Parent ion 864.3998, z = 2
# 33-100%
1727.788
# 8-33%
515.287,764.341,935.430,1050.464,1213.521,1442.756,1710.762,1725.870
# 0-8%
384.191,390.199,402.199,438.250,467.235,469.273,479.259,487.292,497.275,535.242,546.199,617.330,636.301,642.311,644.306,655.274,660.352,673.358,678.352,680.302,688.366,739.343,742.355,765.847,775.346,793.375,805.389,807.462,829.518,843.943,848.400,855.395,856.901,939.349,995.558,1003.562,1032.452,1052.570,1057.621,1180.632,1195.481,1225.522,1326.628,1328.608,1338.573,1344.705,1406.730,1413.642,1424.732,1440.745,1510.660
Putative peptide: SLNSLYDSC[Carbamidomethyl]ANLDQK (0.99)
Modifications: carbamidomethylation on C9
Molecular formula: C71H114N20O28S
Bonds covered: 11 of 14
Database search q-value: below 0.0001
Observed mass: 1726.785 Da
Order taken from the database: S1-L2, D13-K15
Assigned peaks: 390.199 (y3), 617.330 (y5), 688.366 (y6), 848.400 (y7), 935.430 (y8), 1050.464 (y9), 1213.521 (y10), 1326.628 (y11), 1413.642 (y12), 764.341 (y13^2), 402.199 (b4), 515.287 (b5), 678.352 (b6), 793.375 (b7), 1225.522 (b11), 1032.452 (y9-H2O), 1510.660 (y13-NH3), 384.191 (b4-H2O), 497.275 (b5-H2O), 487.292 (a5), 855.395 (precursor-H2O^2)

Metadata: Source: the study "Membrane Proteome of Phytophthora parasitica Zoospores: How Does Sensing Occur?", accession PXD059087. The sample was taken from Phytophthora nicotianae. Recorded for this sample: material: zoospore flagella membrane fraction; time: zoospore stage; medium: V8 liquid medium, then 2% water agar for 7 days, zoospores released in water; extract: membrane-enriched (Mem-PER), SDS-PAGE gel band in-gel tryptic digest. The proteins had been digested by trypsin. What were the spectra measured on? timsTOF Pro.